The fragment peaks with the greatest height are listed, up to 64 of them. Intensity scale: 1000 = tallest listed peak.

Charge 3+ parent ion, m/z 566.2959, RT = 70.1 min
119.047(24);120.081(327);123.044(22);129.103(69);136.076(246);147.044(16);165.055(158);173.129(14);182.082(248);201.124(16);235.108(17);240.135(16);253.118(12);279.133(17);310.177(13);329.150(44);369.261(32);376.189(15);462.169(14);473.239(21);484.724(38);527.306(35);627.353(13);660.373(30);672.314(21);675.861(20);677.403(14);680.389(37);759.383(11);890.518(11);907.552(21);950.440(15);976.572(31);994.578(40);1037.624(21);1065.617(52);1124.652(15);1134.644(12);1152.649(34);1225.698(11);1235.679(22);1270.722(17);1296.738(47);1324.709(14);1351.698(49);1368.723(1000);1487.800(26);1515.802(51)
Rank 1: RVRDGLPLSASTDFY (prob. 99%)
Modifications: none | Calculated mass: 1695.8580 Da | Precursor mass error: +4.6 ppm | Explained intensity: 78% | Bond coverage: 8 of 14 | From protein: Vesicle-trafficking protein SEC22c (SEC22C, Q9BRL7) | Protein positions: 11-25 | Observed mass: 1695.866 Da | Residues whose order the peaks leave open: R1-D4, G5-L8
Ion assignments: 182.08 = y1 | 329.15 = y2 | 527.31 = b4 | 907.55 = b8 | 994.58 = b9 | 1065.62 = b10 | 1152.65 = b11 | 627.35 = b12 2+ | 1368.72 = b13 | 1515.80 = b14 | 680.39 = b6-NH3 | 890.52 = b8-NH3 | 976.57 = b9-H2O | 1134.64 = b11-H2O | 1235.68 = b12-H2O | 1351.70 = b13-NH3 | 675.86 = b13-H2O 2+ | 1037.62 = a10 | 1124.65 = a11 | 1487.80 = a14 | 173.13 = int. LS-CO | 201.12 = int. LS | 120.08 = immonium F | 136.08 = immonium Y

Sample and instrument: Species of origin: Homo sapiens. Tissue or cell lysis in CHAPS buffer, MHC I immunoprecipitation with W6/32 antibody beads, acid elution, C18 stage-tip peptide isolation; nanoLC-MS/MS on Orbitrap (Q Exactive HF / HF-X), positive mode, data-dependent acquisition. Sample conditions: extract: MHC class I immunoprecipitated peptides. Undigested sample; no protease applied.